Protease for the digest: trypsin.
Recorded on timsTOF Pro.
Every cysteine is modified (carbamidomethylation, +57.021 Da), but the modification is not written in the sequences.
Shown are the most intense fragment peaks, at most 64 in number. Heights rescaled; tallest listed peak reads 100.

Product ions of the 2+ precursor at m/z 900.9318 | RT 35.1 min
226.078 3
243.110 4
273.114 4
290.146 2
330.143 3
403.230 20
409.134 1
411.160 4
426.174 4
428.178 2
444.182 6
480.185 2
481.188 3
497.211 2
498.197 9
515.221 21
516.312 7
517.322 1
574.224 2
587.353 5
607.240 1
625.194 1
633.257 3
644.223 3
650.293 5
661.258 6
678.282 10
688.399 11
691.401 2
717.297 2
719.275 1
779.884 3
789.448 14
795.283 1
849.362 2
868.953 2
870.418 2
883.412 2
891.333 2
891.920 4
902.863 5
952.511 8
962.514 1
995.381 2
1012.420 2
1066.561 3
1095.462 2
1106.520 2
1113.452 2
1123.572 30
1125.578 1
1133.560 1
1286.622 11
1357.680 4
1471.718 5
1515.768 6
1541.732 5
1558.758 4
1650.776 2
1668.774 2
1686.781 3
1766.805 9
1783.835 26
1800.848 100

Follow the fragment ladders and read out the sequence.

Precursor (2+) at m/z 900.9318: neutral mass 1799.849 Da.

The y series goes from the C-terminus, and its starting value is water plus a proton (19.018):
y2 290.146: +271.128 = possibly D + R (order not shown)
y3 403.230: +113.084 = L/I
y4 516.312: +113.082 = L/I
y5 587.353: +71.041 = A
y6 688.399: +101.046 = T
y7 789.448: +101.049 = T
y8 952.511: +163.063 = Y
y9 1066.561: +114.050 = N
y10 1123.572: +57.011 = G
y11 1286.622: +163.050 = Y
y13 1471.718: +185.096 = possibly A + N, or G + Q (order not shown)
y14 1558.758: +87.040 = S
Last y ion to MH+: 242.10 = possibly N + Q (order not shown)

b ions: N-terminus first, starting mass one proton (1.007):
b2 243.110: +242.103 = possibly N + Q (order not shown)
b3 330.143: +87.033 = S
b4 444.182: +114.039 = N
b5 515.221: +71.039 = A
b6 678.282: +163.061 = Y
b8 849.362: +171.080 = possibly G + N (order not shown)
b9 1012.420: +163.058 = Y
b10 1113.452: +101.032 = T

These steps get as far as [242.103]SNAYGNYTTALL[271.128], leaving the gaps open. L = Leu or Ile.

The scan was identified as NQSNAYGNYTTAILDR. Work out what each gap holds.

- NQ: calculated 242.102, observed 242.103
- DR: calculated 271.128, observed 271.128
Its calculated mass is 1799.844 Da, and the precursor gives 1799.849.

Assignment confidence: very strong, 99%
Fragment ions: 290.15 -> y2, 403.23 -> y3, 516.31 -> y4, 587.35 -> y5, 688.40 -> y6, 789.45 -> y7, 952.51 -> y8, 1066.56 -> y9, 1123.57 -> y10, 1286.62 -> y11, 1357.68 -> y12, 1471.72 -> y13, 1558.76 -> y14, 779.88 -> y14^2, 1686.78 -> y15, 243.11 -> b2, 330.14 -> b3, 444.18 -> b4, 515.22 -> b5, 678.28 -> b6, 849.36 -> b8, 1012.42 -> b9, 1113.45 -> b10, 273.11 -> y2-NH3, 1541.73 -> y14-NH3, 1668.77 -> y15-H2O, 226.08 -> b2-NH3, 426.17 -> b4-H2O, 497.21 -> b5-H2O, 498.20 -> b5-NH3, 661.26 -> b6-NH3, 717.30 -> b7-H2O, 995.38 -> b9-NH3, 1095.46 -> b10-H2O, 650.29 -> a6, 891.92 -> prec-H2O^2, 1800.85 -> prec